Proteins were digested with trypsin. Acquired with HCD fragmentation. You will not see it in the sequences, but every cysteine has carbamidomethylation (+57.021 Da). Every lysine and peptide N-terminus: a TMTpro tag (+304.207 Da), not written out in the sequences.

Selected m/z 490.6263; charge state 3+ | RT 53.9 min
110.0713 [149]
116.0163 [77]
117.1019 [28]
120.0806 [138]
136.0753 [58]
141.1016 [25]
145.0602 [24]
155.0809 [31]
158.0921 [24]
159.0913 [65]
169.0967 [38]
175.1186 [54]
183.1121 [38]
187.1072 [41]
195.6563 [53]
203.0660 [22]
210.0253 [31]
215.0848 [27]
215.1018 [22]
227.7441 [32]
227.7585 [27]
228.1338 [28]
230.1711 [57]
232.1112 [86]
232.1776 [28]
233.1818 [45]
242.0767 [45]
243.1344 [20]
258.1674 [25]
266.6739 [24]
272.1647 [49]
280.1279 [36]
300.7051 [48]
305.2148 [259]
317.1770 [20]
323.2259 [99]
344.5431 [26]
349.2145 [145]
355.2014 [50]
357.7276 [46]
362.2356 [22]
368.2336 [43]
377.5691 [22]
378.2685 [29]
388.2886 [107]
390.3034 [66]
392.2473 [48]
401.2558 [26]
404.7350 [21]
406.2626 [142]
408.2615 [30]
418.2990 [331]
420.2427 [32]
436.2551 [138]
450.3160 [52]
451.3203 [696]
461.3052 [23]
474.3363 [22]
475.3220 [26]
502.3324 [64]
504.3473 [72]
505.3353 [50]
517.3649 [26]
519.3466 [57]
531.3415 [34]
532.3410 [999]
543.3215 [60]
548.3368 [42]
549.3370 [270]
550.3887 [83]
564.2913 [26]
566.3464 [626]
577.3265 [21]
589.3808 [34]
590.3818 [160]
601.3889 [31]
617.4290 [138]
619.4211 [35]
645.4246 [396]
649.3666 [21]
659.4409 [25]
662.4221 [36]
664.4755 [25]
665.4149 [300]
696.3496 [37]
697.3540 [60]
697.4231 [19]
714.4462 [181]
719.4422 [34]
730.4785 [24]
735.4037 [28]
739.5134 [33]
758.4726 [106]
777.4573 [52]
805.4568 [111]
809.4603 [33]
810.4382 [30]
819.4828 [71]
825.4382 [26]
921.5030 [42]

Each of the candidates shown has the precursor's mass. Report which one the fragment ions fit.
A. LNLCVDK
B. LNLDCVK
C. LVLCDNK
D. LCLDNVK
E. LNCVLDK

A; LNLCVDK. The matched b and y ions number 8 for A, 6 for B, 3 for C, 3 for D and 4 for E.

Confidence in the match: very strong, 98%
Identified fragments:
- 532.3410: b2
- 451.3203: y1
- 566.3464: y2
- 645.4246: b3
- 418.2990: b1
- 665.4149: y3
- 305.2148: tag ion
- 617.4290: a3
- 805.4568: b4
- 504.3473: a2
- 390.3034: a1
- 777.4573: a4
- 548.3368: y2-H2O
- 921.5030: y5-NH3
- 187.1072: int(VD-CO)
- 228.1338: int(NL)
- 825.4382: y4
- 215.1018: int(VD)